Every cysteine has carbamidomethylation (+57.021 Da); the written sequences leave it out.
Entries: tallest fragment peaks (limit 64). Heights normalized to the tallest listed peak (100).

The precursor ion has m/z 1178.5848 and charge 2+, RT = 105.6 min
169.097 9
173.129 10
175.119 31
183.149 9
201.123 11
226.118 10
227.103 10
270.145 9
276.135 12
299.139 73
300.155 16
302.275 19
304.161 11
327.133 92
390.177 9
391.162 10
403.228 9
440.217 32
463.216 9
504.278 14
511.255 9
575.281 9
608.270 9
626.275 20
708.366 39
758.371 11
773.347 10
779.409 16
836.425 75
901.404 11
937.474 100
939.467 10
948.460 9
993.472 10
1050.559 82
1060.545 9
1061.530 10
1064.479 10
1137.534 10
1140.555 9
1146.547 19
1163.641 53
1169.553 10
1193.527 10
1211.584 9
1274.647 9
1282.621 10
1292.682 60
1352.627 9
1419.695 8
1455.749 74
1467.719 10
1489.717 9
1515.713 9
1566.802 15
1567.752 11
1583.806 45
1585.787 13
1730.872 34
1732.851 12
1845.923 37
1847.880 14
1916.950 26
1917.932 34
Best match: YYIADFQYELLTGAGFTVER
Chance of being right: 90%
Mods: none; Chemical formula: C111H158N24O33; Cleavages seen: 17 of 19; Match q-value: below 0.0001; Species: Ectocarpus siliculosus; Precursor neutral mass: 2355.155 Da; Residues whose order the peaks leave open: G15-F16
Fragment assignments: int(TV-CO) 173.129; y1 175.119; int(TV) 201.123; int(FQ) 276.135; a2 299.139; int(IAD) 300.155; y2 304.161; b2 327.133; int(DFQ) 391.162; y3 403.228; b3 440.217; int(YIAD) 463.216; y4 504.278; b4 511.255; b5-H2O 608.270; b5 626.275; y6 708.366; b6 773.347; y7 779.409; y8 836.425; b7 901.404; y9 937.474; y10 1050.559; b8 1064.479; y11 1163.641; b9 1193.527; y12 1292.682; b11 1419.695; y13 1455.749; y14 1583.806; y15 1730.872; y17 1916.950

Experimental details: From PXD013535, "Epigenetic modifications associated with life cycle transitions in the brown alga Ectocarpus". Sample origin: Ectocarpus siliculosus. Experimental condition: strain: Ec32; material: histones from isolated nuclei; extract: acid-extracted histones, SDS-PAGE gel band, protease digest. Protease used: trypsin. Instrument = Q Exactive HF-X; fragmentation = HCD.